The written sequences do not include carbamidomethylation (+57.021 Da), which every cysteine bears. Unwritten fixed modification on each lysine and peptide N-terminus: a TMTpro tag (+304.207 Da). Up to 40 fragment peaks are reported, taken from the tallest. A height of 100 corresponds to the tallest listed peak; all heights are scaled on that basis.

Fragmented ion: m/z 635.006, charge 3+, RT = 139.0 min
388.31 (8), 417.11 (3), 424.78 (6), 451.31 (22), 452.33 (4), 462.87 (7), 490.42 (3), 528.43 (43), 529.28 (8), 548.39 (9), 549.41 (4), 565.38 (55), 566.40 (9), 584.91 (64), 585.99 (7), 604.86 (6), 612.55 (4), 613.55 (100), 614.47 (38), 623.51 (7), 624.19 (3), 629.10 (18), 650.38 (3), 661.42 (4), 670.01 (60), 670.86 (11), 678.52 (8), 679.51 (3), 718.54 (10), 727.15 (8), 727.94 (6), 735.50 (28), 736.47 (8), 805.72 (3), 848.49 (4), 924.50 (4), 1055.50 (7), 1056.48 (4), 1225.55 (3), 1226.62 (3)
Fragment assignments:
613.55: b8(2+)
584.91: b7(2+)
670.01: b9(2+)
565.38: y2
528.43: b6(2+)
735.50: y4
451.31: y1
629.10: precursor-H2O(3+)
566.40: y2 13C
548.39: y2-NH3
727.15: b10(2+)
678.52: y3
736.47: y4 13C
1055.50: b6
462.87: b5(2+)
424.78: y5(2+)
452.33: y1 13C
1056.48: b6 13C
924.50: b5
848.49: y5
549.41: y2-NH3 13C
1225.55: b8
679.51: y3 13C
650.38: b3
1226.62: b8 13C
490.42: y6(2+)
Candidate: DMVCNMLGLNK (0.99)
Molecular formula: C68[13C]14H141N17[15N]4O23S3
Monoisotopic mass: 1902.0022 Da
Backbone bonds with an ion: 7 of 10
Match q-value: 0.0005
Taxon: Homo sapiens

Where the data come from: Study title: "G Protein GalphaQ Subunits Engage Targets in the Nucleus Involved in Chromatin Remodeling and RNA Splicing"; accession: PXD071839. Species of origin: Homo sapiens. Enzymatic digestion was performed using trypsin. Instrument: Orbitrap Fusion (fragmentation by CID). Fragment masses are of low resolution, good to about 0.5 m/z.